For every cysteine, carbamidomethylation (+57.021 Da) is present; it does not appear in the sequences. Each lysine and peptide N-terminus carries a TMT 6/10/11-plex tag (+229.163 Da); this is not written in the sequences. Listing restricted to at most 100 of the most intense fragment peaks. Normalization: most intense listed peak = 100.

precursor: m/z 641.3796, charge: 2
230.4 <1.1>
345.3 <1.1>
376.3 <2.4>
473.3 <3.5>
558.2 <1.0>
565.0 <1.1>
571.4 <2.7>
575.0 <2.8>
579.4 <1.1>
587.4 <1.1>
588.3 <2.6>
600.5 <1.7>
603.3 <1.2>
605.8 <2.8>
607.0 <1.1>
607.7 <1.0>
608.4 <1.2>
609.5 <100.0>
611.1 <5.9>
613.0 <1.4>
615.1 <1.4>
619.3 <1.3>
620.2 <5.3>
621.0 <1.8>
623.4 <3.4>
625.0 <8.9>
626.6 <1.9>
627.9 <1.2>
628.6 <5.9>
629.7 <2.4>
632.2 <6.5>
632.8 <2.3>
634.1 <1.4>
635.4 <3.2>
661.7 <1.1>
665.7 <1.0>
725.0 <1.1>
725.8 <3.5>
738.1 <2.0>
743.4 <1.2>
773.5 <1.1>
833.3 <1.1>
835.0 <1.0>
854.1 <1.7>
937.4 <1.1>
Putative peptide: DLLM(ox)STK (80%)
Neutral mass: 1280.745 Da
Assignments: 376.3 y1 | 571.4 b3

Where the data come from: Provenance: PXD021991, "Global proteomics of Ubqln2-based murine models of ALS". Species listed for the study: Homo sapiens and Mus musculus. The sample: material: hippocampus; tmt channels: Ubqln2 knockout and wild type littermates mixed; method: TMT10-plex SPS-MS3, Orbitrap Fusion; fraction: 2. Peptides were generated by digestion with trypsin. Fragment ions were generated by CID. The fragment scans are low resolution (about ±0.5 m/z).